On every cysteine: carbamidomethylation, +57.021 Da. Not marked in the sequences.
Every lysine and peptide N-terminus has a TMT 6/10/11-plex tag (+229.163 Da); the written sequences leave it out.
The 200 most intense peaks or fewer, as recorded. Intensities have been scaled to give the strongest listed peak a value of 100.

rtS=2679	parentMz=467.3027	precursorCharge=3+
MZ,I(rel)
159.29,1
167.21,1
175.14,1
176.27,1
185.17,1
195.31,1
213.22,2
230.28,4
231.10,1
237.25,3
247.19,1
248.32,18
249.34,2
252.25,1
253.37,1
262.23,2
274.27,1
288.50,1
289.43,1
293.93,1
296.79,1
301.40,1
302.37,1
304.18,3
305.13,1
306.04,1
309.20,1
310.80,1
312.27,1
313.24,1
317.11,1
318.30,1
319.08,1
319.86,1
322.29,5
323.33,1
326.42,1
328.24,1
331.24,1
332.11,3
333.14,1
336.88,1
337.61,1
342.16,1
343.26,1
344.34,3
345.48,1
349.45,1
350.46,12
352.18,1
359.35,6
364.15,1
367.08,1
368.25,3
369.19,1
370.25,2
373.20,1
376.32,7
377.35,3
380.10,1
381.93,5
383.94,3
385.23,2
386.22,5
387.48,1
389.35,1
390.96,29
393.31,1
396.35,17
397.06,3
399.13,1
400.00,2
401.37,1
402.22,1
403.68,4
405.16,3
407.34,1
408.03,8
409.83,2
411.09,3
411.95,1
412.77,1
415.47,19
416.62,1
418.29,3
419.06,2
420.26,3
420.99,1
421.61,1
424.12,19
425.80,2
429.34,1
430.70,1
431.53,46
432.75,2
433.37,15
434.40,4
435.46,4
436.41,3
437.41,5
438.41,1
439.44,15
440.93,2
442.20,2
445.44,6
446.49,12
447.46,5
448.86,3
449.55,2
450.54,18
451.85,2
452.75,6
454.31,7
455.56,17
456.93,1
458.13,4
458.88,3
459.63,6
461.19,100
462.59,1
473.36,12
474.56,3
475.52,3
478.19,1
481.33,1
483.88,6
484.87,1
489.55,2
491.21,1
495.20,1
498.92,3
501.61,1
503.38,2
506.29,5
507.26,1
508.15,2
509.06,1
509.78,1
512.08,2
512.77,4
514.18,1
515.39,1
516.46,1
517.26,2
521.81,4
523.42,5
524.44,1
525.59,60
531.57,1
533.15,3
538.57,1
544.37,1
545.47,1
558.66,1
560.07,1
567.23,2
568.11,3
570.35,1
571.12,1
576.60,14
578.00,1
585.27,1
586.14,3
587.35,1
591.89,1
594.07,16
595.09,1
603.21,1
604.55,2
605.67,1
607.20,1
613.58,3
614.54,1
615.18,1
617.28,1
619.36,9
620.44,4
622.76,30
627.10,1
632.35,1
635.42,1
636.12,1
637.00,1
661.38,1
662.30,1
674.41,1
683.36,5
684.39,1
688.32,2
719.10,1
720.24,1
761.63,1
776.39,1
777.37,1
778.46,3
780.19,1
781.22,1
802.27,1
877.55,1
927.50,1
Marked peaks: b4-H2O++ at 350.46; y1+ at 376.32; b1+ at 386.22; y5++ at 390.96; b5++ at 408.03; y6++ at 439.44; prec-H2O+++ at 461.19; y2+ at 473.36; y2+ isotope at 474.56; b2+ at 523.42; b2+ isotope at 524.44; y4+ at 683.36; y4+ isotope at 684.39
Top candidate: RHPPPLPK
ID confidence: very high, 99%
Close rivals: none
Modified residues: only the fixed ones
Molecular formula: C60[13C]8H112N16[15N]2O13
Bonds covered: 7 of 7
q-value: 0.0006
Stretches of unproven order: none

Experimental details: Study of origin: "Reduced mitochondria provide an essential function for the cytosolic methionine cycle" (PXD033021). Species of origin: Paratrimastix pyriformis. Recorded for this sample: material: cells; tmt channels: differential centrifugation subcellular fractions (LOPIT). Proteins were cut into peptides with trypsin. Instrument used: Orbitrap Fusion. Fragmentation used: CID. Fragment masses are of low resolution, good to about 0.5 m/z.